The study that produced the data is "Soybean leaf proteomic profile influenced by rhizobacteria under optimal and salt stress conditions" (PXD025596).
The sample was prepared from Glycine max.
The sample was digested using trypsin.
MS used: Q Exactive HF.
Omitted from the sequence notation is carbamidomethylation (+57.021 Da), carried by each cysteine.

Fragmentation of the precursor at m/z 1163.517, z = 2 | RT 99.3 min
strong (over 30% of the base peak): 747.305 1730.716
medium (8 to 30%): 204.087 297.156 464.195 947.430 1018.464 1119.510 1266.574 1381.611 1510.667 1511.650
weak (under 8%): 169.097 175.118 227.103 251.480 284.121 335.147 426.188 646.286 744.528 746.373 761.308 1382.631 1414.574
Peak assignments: {"747.305": "y6", "1730.716": "y15", "464.195": "y3", "1018.464": "y9", "1381.611": "y12", "297.156": "int PAQ", "1266.574": "y11", "947.430": "y8", "1119.510": "y10", "1510.667": "y13", "335.147": "y2", "646.286": "int PAQGYE", "169.097": "int PA", "284.121": "int GEP", "175.118": "y1", "227.103": "int EP"}
Peptide: LGEPAQGYEDFTASLPADECR
Confidence: 99%
Modified residues: only the fixed ones
Formula: C99H148N26O37S
Backbone bonds with an ion: 11 of 20
Neutral mass: 2325.019 Da
Residues whose order the peaks leave open: L1-Q6, G7-Y8, S14-L15, P16-D18